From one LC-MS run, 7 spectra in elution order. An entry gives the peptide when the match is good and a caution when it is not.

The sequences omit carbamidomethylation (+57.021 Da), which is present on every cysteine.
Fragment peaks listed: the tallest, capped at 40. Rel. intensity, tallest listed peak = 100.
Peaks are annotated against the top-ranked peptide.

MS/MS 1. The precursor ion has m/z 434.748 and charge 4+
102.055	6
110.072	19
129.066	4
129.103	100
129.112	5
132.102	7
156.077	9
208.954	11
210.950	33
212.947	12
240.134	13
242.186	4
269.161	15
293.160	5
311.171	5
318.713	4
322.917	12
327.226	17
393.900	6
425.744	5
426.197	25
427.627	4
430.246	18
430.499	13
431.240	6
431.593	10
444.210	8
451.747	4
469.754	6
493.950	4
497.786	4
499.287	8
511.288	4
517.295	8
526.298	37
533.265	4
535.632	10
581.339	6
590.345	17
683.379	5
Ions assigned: [(102.06, "a1"), (110.07, "immonium H"), (132.10, "y1"), (240.13, "b2-H2O"), (242.19, "internal IK"), (269.16, "y2"), (311.17, "b3-H2O"), (318.71, "y5-NH3 2+"), (327.23, "y5 2+"), (393.90, "y10 3+"), (426.20, "b4-H2O"), (430.25, "p-H2O 4+"), (430.50, "p-H2O 4+ iso1"), (431.59, "y11 3+"), (444.21, "b4"), (497.79, "y8 2+"), (517.30, "y9-H2O 2+"), (526.30, "y9 2+"), (533.27, "b10-H2O 2+"), (535.63, "b14 3+"), (581.34, "y10-H2O 2+"), (590.35, "y10 2+")]
Leading candidate: EKADIKGPEDKKKHL
Estimated confidence: near certain
Modified residues: none | Calculated mass: 1734.9628 Da | Protein: ATP synthase F(1) complex subunit gamma, mitochondrial (ATP5F1C, P36542) | Stretches of unproven order: E1-D4, P8-D10

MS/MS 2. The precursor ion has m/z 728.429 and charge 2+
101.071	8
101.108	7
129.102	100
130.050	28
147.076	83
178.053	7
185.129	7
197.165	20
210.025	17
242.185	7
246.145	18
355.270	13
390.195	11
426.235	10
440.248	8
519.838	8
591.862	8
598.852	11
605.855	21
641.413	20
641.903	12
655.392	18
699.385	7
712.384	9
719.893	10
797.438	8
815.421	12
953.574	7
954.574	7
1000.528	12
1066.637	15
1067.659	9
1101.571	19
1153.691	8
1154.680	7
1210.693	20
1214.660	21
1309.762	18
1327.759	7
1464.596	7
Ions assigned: [(101.07, "immonium Q"), (101.11, "a1"), (130.05, "y1-NH3"), (147.08, "y1"), (185.13, "internal AI"), (242.19, "b2"), (246.15, "y2"), (355.27, "b3"), (390.20, "y4"), (426.24, "internal PSGAI"), (605.86, "b13 2+"), (655.39, "b14 2+"), (815.42, "y9"), (953.57, "b10"), (954.57, "b10 iso1"), (1000.53, "y11"), (1066.64, "b11"), (1101.57, "y12"), (1153.69, "b12"), (1210.69, "b13"), (1214.66, "y13"), (1309.76, "b14"), (1327.76, "y14")]
Leading candidate: KIITGKPSGAISGVQ
Estimated confidence: very likely
Modified residues: none | Calculated mass: 1454.8457 Da | Stretches of unproven order: G5-K6, P7-A10

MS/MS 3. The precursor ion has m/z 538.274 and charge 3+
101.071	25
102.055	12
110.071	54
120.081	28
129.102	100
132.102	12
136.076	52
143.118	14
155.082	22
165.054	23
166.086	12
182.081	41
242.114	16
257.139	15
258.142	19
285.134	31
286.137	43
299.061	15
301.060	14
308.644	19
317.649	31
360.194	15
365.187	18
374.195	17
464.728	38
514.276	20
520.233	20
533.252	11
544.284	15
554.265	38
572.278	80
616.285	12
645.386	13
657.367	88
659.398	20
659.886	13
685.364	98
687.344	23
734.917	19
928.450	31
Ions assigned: [(110.07, "immonium H"), (136.08, "immonium Y"), (182.08, "y1"), (242.11, "internal PGS"), (464.73, "y9 2+"), (544.28, "a6"), (554.27, "b6-H2O"), (572.28, "b6"), (657.37, "a7"), (685.36, "b7"), (687.34, "y6"), (928.45, "y9")]
Leading candidate: SRPGSSIPGSPGHTIY
Estimated confidence: very likely
Modified residues: none | Calculated mass: 1611.8005 Da | Protein: Actin-binding LIM protein 1 (ABLIM1, O14639) | Stretches of unproven order: S1-S6, P8-S10, P11-I15

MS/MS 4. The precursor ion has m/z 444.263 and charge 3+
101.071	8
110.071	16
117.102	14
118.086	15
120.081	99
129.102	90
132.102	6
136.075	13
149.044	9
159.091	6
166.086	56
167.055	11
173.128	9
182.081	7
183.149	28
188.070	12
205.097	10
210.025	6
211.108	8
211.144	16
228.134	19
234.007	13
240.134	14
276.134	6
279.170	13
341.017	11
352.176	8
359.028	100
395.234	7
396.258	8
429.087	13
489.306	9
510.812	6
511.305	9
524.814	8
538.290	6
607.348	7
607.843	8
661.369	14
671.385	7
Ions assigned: [(101.07, "immonium Q"), (120.08, "immonium F"), (166.09, "y1"), (211.11, "b2-NH3"), (228.13, "b2"), (279.17, "y2"), (396.26, "internal GKPI"), (489.31, "y4"), (607.35, "y11-H2O 2+"), (607.84, "y11-NH3 2+")]
Leading candidate: VQEKTAGKPILF
Estimated confidence: very likely
Modified residues: none | Calculated mass: 1329.7656 Da | Protein: Ceramide transfer protein (CERT1, Q9Y5P4) | Stretches of unproven order: V1-Q2, E3-K8, P9-I10

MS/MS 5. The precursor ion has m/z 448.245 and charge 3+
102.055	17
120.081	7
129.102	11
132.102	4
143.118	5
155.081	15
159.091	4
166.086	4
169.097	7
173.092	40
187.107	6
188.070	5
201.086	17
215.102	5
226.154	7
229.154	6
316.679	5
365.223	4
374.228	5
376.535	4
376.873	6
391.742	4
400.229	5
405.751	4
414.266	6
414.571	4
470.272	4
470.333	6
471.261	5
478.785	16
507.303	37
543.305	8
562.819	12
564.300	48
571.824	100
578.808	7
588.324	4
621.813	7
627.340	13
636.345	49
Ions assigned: nothing assigned
Leading candidate: not identified

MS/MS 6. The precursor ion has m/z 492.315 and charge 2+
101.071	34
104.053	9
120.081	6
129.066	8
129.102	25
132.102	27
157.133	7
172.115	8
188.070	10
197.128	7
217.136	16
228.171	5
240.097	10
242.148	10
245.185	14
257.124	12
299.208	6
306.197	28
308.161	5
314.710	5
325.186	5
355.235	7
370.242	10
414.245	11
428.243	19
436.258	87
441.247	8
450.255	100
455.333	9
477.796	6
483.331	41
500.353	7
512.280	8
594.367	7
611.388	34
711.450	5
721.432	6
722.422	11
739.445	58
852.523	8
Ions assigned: [(101.07, "immonium Q"), (132.10, "y1"), (228.17, "b2"), (242.15, "internal VAA"), (245.19, "y2"), (299.21, "b3"), (306.20, "b6 2+"), (355.24, "y3-H2O"), (370.24, "b4"), (441.25, "internal AIQQ"), (455.33, "a5"), (483.33, "b5"), (594.37, "b6-NH3"), (611.39, "b6"), (711.45, "a7"), (721.43, "b7-H2O"), (722.42, "b7-NH3"), (739.45, "b7"), (852.52, "b8")]
Leading candidate: KVAAIQQIL
Estimated confidence: near certain
Modified residues: none | Calculated mass: 982.6175 Da | Protein: Superkiller complex protein 3 (SKIC3, Q6PGP7) | Stretches of unproven order: K1-V2

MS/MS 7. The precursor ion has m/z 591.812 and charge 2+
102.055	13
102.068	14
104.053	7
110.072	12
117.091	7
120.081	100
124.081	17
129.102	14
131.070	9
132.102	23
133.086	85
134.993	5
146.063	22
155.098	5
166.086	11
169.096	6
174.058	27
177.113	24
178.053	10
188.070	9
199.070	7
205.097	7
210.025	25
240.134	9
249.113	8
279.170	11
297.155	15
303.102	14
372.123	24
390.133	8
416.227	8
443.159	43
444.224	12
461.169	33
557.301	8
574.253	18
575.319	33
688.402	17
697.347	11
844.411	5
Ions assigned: nothing assigned
Leading candidate: no confident match

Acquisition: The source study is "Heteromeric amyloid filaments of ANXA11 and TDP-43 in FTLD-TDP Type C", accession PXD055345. The sample material stems from Homo sapiens. The sample: material: prefrontal cortex, sarkosyl-insoluble filament extract; clinical group: FTLD-TDP type C; extract: sarkosyl-insoluble, chymotrypsin digest; fraction: 4. Enzyme: chymotrypsin. Note that the data were acquired on Q Exactive Plus with HCD fragmentation.